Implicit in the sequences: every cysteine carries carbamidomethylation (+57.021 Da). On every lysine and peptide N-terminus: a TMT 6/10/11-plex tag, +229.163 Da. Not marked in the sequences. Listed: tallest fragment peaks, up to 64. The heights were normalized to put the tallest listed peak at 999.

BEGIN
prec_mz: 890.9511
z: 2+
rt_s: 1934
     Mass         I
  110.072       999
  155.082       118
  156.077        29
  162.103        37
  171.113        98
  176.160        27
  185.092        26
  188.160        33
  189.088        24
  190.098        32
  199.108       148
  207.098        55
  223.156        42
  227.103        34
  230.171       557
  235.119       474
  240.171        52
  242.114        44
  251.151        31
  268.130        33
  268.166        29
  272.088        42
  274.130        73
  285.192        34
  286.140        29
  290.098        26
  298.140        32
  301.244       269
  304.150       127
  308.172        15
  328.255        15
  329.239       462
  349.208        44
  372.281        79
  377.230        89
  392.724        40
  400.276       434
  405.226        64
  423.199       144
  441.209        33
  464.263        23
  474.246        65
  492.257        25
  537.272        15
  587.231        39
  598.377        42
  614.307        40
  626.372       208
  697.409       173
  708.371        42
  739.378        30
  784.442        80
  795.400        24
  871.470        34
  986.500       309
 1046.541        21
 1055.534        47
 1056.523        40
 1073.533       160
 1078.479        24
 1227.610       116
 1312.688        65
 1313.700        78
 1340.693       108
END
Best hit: VAPEASSDSPGLHPTS, 99%
Modifications: only the fixed ones
Molecular formula: C73[13C]4H122N19[15N]O28
Calculated monoisotopic mass: 1779.8842 Da
Mass error: +1.9 ppm
Explained intensity: 88%
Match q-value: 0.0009
Taxon: Mus musculus
Residues the ladder does not order: P3-E4, P10-G11, T15-S16
Interpreted peaks: {"110.072": "imm(H)", "230.171": "intact tag", "235.119": "HP internal", "329.239": "b1", "400.276": "b2", "986.500": "b8", "301.244": "a1", "626.372": "b4", "697.409": "b5", "1073.533": "b9", "199.108": "PT internal", "423.199": "y4-H2O", "304.150": "y3", "155.082": "PG internal", "1227.610": "b11", "1340.693": "b12", "171.113": "GL internal", "784.442": "b6", "372.281": "a2", "1313.700": "a12 M+1", "1312.688": "a12", "405.226": "PGLH internal", "207.098": "y2", "242.114": "SPG internal", "708.371": "y7", "272.088": "SSD-H2O internal", "223.156": "LH-CO internal", "598.377": "a4", "587.231": "PEASSD internal", "871.470": "b7", "227.103": "PE internal", "441.209": "y4", "298.140": "APE internal", "251.151": "LH internal", "739.378": "b13++", "286.140": "y3-H2O", "268.166": "PGL internal", "185.092": "SP internal", "290.098": "SSD internal", "189.088": "y2-H2O", "795.400": "y8", "308.172": "GLH internal"}

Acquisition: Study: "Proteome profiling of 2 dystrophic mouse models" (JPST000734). Sample organism: Mus musculus. Enzymatic digestion was performed using trypsin. Tandem mass spectra were obtained on Q Exactive by means of HCD fragmentation.